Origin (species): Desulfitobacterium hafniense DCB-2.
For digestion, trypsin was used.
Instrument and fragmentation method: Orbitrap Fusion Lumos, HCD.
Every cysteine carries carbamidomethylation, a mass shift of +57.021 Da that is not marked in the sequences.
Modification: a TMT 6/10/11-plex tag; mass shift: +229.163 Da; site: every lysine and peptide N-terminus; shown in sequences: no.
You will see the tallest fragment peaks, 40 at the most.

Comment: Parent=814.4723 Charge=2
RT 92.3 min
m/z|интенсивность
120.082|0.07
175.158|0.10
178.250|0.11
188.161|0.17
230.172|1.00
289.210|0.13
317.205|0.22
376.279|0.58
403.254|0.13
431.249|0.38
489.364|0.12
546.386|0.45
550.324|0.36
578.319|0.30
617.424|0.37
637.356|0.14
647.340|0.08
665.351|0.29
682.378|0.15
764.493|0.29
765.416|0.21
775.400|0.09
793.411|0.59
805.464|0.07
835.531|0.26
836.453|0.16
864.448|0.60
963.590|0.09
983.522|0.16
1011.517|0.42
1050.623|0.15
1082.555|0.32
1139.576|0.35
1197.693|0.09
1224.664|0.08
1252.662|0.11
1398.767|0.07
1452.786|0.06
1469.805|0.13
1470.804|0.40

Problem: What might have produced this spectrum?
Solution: SNFSQAFAGIK - 0.99

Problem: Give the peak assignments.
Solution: immonium F 120.082; cleaved tag 230.172; a1 289.210; b1 317.205; y1 376.279; a2 403.254; b2 431.249; y2 489.364; y3 546.386; a3 550.324; b3 578.319; y4 617.424; a4 637.356; b4-H2O 647.340; b4 665.351; y5 764.493; a5 765.416; b5-H2O 775.400; b5 793.411; p-H2O 2+ 805.464; y6 835.531; a6 836.453; b6 864.448; y7 963.590; a7 983.522; b7 1011.517; y8 1050.623; b8 1082.555; b9 1139.576; y9 1197.693; a10 1224.664; b10 1252.662

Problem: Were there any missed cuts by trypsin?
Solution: None were missed.

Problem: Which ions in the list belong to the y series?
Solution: y1, y2, y3, y4, y5, y6, y7, y8 and y9.